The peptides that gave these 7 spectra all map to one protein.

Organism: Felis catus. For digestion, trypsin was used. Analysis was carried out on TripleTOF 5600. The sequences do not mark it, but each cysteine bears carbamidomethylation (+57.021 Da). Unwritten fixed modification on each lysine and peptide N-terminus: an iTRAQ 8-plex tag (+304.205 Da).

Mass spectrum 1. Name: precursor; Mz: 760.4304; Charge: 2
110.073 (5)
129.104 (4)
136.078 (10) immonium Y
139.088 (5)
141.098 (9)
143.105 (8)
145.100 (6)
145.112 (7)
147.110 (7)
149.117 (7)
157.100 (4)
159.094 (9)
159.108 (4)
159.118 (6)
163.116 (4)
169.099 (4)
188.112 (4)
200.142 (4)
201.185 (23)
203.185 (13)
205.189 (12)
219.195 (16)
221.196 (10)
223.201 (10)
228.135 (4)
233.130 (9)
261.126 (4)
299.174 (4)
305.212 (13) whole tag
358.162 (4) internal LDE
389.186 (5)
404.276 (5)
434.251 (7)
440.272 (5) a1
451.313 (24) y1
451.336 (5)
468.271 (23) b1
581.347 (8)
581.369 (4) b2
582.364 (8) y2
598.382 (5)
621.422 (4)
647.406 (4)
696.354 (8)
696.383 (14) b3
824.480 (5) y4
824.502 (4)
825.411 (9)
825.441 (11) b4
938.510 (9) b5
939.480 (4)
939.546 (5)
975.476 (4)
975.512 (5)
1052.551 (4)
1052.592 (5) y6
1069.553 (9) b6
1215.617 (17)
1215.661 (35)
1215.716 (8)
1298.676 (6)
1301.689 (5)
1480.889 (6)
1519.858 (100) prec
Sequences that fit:
1. YLDELMK, probability 99%

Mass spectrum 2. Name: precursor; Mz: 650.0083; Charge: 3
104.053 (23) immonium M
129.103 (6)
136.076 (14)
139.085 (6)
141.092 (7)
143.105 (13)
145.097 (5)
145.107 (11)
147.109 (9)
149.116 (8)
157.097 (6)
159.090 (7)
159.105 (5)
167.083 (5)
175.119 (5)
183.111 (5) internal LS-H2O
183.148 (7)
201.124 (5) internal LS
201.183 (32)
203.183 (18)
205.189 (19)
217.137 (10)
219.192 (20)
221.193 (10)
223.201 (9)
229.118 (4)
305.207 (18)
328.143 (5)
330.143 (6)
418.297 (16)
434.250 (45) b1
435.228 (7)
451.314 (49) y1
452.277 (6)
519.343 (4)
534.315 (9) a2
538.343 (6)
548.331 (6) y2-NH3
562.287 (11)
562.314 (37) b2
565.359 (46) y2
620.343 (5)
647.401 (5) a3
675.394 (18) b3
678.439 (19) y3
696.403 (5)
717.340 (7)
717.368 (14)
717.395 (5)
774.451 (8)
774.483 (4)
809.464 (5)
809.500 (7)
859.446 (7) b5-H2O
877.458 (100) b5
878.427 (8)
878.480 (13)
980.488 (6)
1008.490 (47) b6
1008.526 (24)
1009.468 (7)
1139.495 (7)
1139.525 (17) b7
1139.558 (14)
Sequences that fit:
1. EQLSDMMMLNK, probability 99%

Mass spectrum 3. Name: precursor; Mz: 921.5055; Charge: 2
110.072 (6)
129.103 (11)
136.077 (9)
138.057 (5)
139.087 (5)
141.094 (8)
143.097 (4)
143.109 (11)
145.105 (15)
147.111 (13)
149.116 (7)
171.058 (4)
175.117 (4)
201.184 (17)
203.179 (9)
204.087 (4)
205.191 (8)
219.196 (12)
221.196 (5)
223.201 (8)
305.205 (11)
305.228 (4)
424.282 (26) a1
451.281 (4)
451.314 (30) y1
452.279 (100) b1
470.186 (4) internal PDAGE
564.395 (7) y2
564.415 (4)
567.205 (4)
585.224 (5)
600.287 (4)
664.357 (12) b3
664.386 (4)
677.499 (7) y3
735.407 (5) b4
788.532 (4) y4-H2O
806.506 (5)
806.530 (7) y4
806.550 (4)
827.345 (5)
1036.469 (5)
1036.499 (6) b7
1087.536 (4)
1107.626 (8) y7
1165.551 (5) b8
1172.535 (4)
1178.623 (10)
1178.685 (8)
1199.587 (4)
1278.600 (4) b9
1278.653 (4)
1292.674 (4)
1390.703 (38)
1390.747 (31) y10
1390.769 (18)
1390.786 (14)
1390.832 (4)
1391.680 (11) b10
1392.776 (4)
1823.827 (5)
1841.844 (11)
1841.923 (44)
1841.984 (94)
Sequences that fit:
1. FPDAGEDELLK, probability 99%

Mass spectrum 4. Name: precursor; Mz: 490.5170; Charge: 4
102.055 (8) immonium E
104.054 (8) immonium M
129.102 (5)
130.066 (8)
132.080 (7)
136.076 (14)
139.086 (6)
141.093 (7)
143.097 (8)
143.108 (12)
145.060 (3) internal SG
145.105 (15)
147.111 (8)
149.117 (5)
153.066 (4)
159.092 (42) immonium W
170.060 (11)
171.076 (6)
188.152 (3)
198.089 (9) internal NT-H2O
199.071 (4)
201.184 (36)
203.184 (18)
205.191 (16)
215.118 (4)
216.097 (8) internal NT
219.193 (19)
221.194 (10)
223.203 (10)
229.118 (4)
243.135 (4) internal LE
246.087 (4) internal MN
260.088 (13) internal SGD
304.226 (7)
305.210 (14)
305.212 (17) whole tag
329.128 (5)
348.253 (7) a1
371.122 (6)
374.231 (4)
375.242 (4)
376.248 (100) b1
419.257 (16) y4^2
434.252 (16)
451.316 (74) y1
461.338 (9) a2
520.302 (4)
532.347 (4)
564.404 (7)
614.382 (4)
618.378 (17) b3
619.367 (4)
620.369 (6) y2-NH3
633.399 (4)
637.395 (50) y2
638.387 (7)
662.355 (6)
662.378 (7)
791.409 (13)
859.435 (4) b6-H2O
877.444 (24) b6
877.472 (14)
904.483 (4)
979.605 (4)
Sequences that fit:
1. ALESGDMNTVWK, probability 99%

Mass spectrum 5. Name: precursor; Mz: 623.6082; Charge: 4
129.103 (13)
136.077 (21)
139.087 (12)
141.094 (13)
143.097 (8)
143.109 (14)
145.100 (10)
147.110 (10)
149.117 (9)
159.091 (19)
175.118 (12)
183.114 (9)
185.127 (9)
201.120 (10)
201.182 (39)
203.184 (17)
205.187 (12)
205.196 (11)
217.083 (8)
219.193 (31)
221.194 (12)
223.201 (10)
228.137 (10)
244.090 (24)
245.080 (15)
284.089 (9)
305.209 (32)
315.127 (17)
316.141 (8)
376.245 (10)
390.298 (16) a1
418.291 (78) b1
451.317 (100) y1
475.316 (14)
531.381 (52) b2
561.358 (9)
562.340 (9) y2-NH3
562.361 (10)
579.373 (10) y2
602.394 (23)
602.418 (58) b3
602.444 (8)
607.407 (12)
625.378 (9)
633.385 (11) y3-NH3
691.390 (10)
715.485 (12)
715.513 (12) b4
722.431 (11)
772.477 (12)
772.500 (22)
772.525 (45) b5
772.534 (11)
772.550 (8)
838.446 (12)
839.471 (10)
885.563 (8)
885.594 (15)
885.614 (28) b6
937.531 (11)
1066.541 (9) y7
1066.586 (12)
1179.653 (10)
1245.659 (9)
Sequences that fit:
1. ILAIGLINEALDEGDAQK, probability 99%

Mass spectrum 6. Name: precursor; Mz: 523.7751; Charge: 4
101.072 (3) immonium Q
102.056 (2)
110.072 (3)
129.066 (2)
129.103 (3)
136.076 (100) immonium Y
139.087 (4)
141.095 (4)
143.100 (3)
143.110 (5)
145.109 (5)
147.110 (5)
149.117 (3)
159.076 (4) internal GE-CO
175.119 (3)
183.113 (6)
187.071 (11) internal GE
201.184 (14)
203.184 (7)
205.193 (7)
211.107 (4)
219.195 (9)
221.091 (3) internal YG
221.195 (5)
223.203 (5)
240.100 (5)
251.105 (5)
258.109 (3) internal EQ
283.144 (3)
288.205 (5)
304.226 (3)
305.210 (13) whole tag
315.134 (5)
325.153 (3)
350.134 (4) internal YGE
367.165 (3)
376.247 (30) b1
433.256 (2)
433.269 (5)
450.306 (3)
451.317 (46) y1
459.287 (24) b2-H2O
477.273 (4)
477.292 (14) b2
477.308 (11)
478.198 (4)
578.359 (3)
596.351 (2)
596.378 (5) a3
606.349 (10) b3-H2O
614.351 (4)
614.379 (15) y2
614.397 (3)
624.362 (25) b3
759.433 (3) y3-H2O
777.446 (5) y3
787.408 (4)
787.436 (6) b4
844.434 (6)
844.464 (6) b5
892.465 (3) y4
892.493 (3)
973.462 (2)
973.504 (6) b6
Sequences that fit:
1. ATFYGEQVDYYK, probability 99%

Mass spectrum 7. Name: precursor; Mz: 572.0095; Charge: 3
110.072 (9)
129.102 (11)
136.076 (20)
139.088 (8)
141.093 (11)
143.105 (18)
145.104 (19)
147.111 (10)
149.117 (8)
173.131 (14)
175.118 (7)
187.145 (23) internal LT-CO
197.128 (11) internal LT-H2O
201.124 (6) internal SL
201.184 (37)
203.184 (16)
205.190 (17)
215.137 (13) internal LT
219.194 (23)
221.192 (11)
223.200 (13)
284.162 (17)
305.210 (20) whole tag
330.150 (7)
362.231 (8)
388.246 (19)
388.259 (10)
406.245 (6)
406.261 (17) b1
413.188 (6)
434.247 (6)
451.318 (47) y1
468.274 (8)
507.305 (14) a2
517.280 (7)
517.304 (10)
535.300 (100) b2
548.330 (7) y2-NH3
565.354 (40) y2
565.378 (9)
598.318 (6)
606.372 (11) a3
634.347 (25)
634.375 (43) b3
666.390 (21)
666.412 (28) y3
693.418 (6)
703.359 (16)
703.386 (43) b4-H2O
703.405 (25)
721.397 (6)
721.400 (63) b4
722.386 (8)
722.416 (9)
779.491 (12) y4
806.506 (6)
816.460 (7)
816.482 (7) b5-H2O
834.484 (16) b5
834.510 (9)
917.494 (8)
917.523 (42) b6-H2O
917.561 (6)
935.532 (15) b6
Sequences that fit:
1. TEVSLTLTNK, probability 99%

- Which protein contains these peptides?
  IQ motif containing GTPase activating protein 1 (IQGAP1, A0ABI7Y4J9).